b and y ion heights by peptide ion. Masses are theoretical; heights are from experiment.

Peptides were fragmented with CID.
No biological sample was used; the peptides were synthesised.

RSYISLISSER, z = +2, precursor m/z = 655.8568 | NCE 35
1154.605; 65 y(10)
1136.595; 100 b(10)
1067.573; 27 y(9)
1007.552; 15 b(9)
920.520; 23 b(8)
904.510; 15 y(8)
833.488; 65 b(7)
791.426; 23 y(7)
720.404; 38 b(6)
704.394; 12 y(6)
607.320; 12 b(5)
591.310; 19 y(5)
577.806; 8 y(10) 2+
534.290; 4 y(9) 2+
520.288; 12 b(4)
478.226; 19 y(4)
417.248; 8 b(7) 2+
407.204; 4 b(3)
391.194; 8 y(3)
304.162; 4 y(2)

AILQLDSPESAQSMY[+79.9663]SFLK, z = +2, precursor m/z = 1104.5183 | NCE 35
1948.840; 3 b(17)
1801.771; 2 b(16)
1782.766; 18 y(15)
1714.739; 10 b(15)
1669.682; 40 y(14)
1554.655; 62 y(13)
1471.710; 10 b(14)
1467.623; 100 y(12)
1370.570; 4 y(11)
1340.669; 6 b(13)
1253.637; 23 b(12)
1241.527; 34 y(10)
1154.495; 16 y(9)
1125.579; 8 b(11)
1083.458; 7 y(8)
1069.000; 6 y(18) 2+
1054.542; 11 b(10)
1012.458; 42 y(17) 2+
967.509; 16 b(9)
955.399; 51 y(7)
891.886; 8 y(15) 2+
868.367; 11 y(6)
835.344; 3 y(14) 2+
777.831; 3 y(13) 2+
741.414; 19 b(7)
737.327; 24 y(5)
734.315; 4 y(12) 2+
685.789; 2 y(11) 2+
654.382; 14 b(6)
621.267; 1 y(10) 2+
539.355; 10 b(5)
494.297; 13 y(4)
426.271; 6 b(4)
407.265; 3 y(3)

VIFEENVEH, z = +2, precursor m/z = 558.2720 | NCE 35
903.384; 100 y(7)
756.316; 15 y(6)
732.356; 2 b(6)
627.273; 11 y(5)
618.313; 3 b(5)
508.738; 6 y(8) 2+
498.231; 7 y(4)
489.271; 4 b(4)
452.196; 44 y(7) 2+
384.188; 2 y(3)
360.228; 5 b(3)
285.119; 1 y(2)
213.160; 24 b(2)

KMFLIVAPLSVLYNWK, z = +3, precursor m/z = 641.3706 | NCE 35
1199.722; 5 b(11)
1119.620; 8 y(9)
1100.654; 5 b(10)
1022.567; 1 y(8)
1013.622; 6 b(9)
909.483; 17 y(7)
900.538; 4 b(8)
897.505; 2 y(15) 2+
888.500; 13 b(15) 2+
831.984; 3 y(14) 2+
822.451; 16 y(6)
803.485; 30 b(7)
795.460; 10 b(14) 2+
738.438; 27 b(13) 2+
732.448; 20 b(6)
723.382; 59 y(5)
701.908; 2 y(12) 2+
656.907; 38 b(12) 2+
633.379; 20 b(5)
610.298; 100 y(4)
600.365; 46 b(11) 2+
595.832; 8 y(10) 2+
560.313; 41 y(9) 2+
550.830; 31 b(10) 2+
520.295; 7 b(4)
511.787; 4 y(8) 2+
507.314; 5 b(9) 2+
455.245; 5 y(7) 2+
450.772; 6 b(8) 2+
447.235; 24 y(3)
411.729; 18 y(6) 2+
402.246; 7 b(7) 2+
362.195; 3 y(5) 2+
333.192; 5 y(2)
260.143; 1 b(2)

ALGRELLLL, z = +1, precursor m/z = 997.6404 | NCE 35
926.603; 3 y(8)
866.546; 100 b(8)
813.519; 20 y(7)
756.498; 5 y(6)
753.462; 43 b(7)
640.378; 12 b(6)
527.294; 14 b(5)
398.251; 15 b(4)

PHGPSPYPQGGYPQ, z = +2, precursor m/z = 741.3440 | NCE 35
1247.569; 3 y(12)
1238.559; 100 b(12)
1075.496; 7 b(11)
1018.474; 3 b(10)
1006.463; 7 y(9)
961.453; 12 b(9)
833.394; 3 b(8)
736.341; 2 b(7)
692.818; 3 y(13) 2+
668.309; 17 b(13) 2+
649.294; 3 y(6)
619.783; 9 b(12) 2+
538.251; 2 b(11) 2+
521.235; 3 y(5)
476.225; 5 b(5)
464.214; 1 y(4)
407.193; 4 y(3)
389.193; 2 b(4)
244.129; 30 y(2)
235.119; 2 b(2)

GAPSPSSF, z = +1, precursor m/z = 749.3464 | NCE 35
621.288; 100 y(6)
584.267; 12 b(7)
497.235; 3 b(6)
437.203; 44 y(4)
253.118; 1 y(2)

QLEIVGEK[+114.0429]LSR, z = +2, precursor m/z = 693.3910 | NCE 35
1257.716; 3 y(10)
1211.663; 6 b(10)
1144.632; 16 y(9)
1124.631; 8 b(9)
1015.589; 12 y(8)
1011.547; 3 b(8)
902.505; 39 y(7)
803.437; 100 y(6)
769.409; 4 b(7)
746.416; 12 y(5)
640.366; 7 b(6)
629.362; 13 y(10) 2+
617.373; 15 y(4)
606.335; 2 b(10) 2+
583.345; 14 b(5)
572.820; 8 y(9) 2+
508.298; 4 y(8) 2+
484.277; 8 b(4)
451.756; 5 y(7) 2+
402.222; 5 y(6) 2+
375.235; 9 y(3)
371.193; 12 b(3)
262.151; 10 y(2)
242.150; 3 b(2)

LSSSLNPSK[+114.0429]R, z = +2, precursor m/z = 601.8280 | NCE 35
1089.565; 1 y(9)
1028.537; 6 b(9)
1002.533; 7 y(8)
915.501; 12 y(7)
828.469; 19 y(6)
715.385; 100 y(5)
699.367; 3 b(7)
545.286; 30 y(9) 2+
514.772; 1 b(9) 2+
504.289; 11 y(3)
501.770; 37 y(8) 2+
488.271; 15 b(5)
458.254; 8 y(7) 2+
417.257; 8 y(2)
414.738; 6 y(6) 2+
375.187; 6 b(4)
358.196; 8 y(5) 2+
288.155; 1 b(3)
201.123; 4 b(2)
175.119; 4 y(1)